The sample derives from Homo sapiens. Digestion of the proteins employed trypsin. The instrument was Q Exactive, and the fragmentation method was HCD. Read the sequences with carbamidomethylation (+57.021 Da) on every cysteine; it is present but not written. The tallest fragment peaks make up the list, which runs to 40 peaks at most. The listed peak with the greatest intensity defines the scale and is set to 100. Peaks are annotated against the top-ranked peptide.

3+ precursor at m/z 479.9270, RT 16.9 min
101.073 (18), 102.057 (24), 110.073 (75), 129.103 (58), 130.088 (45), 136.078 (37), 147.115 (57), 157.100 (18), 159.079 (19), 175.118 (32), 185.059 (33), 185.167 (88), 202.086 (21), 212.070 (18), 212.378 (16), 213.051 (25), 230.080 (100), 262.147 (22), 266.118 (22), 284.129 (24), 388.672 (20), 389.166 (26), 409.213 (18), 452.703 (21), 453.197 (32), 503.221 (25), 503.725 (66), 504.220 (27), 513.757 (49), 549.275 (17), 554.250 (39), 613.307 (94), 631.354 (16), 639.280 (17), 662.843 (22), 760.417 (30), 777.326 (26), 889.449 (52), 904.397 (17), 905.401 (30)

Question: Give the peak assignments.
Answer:
y1 +R: 175.118
y2 +S: 262.147
y5 +LQQ: 631.354
y7 +EE: 889.449
y8 2+ +H: 513.757
y9 2+ +A: 549.275
y11 2+ +GA: 613.307
y12 2+ +V: 662.843
a2: 185.167
Imm-Q: 101.073
Imm-E: 102.057
Imm-H: 110.073

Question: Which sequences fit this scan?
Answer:
#1 LVGAAHEELQQSR	secure